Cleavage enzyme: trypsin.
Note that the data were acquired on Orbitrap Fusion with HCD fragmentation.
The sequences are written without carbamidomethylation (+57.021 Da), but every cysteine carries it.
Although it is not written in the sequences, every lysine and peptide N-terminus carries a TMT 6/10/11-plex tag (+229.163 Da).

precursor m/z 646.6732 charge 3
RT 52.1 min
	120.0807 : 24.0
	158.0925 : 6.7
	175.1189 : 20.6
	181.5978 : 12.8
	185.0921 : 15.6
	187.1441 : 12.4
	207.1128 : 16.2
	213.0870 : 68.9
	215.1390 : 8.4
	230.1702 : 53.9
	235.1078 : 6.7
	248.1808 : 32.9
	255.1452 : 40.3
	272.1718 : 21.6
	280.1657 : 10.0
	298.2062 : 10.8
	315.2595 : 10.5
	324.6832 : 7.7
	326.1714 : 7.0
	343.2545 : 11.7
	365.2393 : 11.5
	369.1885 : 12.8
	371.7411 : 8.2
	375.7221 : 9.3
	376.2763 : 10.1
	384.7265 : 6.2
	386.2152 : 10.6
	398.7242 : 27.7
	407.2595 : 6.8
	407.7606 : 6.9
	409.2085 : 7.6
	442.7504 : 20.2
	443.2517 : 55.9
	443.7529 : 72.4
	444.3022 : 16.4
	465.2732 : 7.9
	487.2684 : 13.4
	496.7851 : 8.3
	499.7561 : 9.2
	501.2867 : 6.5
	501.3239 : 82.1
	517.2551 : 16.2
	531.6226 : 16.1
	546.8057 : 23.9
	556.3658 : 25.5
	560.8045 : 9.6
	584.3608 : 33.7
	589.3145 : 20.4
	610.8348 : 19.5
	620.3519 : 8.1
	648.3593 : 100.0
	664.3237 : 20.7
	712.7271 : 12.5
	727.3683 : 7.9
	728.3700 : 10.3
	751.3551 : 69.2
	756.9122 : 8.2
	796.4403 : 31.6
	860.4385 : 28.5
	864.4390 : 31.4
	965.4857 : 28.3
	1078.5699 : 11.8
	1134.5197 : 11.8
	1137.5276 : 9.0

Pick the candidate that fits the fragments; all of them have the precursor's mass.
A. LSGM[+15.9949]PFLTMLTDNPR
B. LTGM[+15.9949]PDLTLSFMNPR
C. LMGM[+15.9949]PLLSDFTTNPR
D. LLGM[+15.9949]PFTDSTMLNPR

Answer B: LTGM[+15.9949]PDLTLSFMNPR. Matching b and y ions: 4 for A, 14 for B, 5 for C and 4 for D.

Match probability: 0.99
Assignments: y1 = 175.12 | y2 = 272.17 | y3 = 386.22 | y4 = 517.26 | y5 = 664.32 | y6 = 751.36 | y7 = 864.44 | y8 = 965.49 | y9 = 1078.57 | b1 = 343.25 | b2 = 444.30 | b3 = 501.32 | b4 = 648.36 | b6 = 860.44 | y1-NH3 = 158.09 | y2-NH3 = 255.15 | y3-NH3 = 369.19 | b4-CH4SO = 584.36 | b6-CH4SO = 796.44 | a1 = 315.26 | PD-CO internal = 185.09 | LT-CO internal = 187.14 | SF-CO internal = 207.11 | PD internal = 213.09 | LT internal = 215.14 | SF internal = 235.11 | PDL internal = 326.17 | DLTL internal = 443.25 | Imm-F = 120.08 | whole tag = 230.17